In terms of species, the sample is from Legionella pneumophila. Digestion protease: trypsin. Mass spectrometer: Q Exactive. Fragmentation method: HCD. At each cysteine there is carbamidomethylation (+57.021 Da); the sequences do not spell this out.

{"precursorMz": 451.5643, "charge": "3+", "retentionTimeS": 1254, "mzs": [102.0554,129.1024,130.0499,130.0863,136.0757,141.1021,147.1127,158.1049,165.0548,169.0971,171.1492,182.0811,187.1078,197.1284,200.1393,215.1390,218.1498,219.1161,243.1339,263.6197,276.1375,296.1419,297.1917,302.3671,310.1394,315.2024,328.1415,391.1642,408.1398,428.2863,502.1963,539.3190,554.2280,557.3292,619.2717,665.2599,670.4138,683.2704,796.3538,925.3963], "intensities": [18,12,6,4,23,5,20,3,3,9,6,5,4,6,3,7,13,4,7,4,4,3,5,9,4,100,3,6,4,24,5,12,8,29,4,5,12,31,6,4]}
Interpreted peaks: y1 +K 147.1127; y2 +A 218.1498; y3 +P 315.2024; y3++ 158.1049; y4 +I 428.2863; y5 +E 557.3292; y6 +I 670.4138; b2 +M[Oxidation]K 276.1375; b3 +D 391.1642; b4 +Y 554.2280; b5 +E 683.2704; b6 +I 796.3538; b7 +E 925.3963; y1-H2O 129.1024; y1-NH3 130.0863; y2-H2O 200.1393; y3-H2O 297.1917; y5-H2O 539.3190; b5-CH4SO 619.2717; b5-H2O 665.2599; int. PA-CO 141.1021; int. PA 169.0971; int. EI-CO 215.1390; int. EI 243.1339; int. DYE 408.1398; imm E 102.0554; imm Y 136.0757
Proposed sequence: M[Oxidation]KDYEIEIPAK - confident, 99%
PTMs: oxidation on M1 | Formula: C60H97N13O20S | Precursor error: +1.3 ppm | Cleavages seen: 9 of 10 | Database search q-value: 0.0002 | Measured neutral mass: 1351.671 Da | Termini: one end was not made by the enzyme | Order not shown by the fragments: M1-K2